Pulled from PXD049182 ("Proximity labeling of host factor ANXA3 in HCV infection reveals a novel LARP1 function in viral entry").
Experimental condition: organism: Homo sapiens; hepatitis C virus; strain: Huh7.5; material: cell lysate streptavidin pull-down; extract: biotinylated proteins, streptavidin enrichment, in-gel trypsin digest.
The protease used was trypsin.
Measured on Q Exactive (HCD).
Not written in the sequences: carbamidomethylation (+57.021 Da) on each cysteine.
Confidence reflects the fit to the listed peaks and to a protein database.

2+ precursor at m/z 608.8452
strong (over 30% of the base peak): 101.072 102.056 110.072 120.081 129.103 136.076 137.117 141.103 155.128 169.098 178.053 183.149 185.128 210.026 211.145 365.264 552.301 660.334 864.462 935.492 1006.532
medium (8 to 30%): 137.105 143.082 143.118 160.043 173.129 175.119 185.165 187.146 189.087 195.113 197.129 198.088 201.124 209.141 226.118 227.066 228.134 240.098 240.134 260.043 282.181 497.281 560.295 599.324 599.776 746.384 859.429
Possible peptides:
1) LPAAGGGAAGEPLK(+8.01): very likely
Theoretical neutral mass: 1215.6703 Da | Mass error: +4.6 ppm | Matched intensity: 37% | Backbone bonds with an ion: 6 of 13 | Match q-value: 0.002 | Measured neutral mass: 1215.676 Da | Order taken from the database: G5-E11, P12-L13
Ions assigned:
ion	m/z
y1	155.128
y3	365.264
y10	864.462
y11	935.492
y12	1006.532
y13^2+	552.301
b2	211.145
b3	282.181
y1-H2O	137.117
a2	183.149
PAA internal	240.134
imm. E	102.056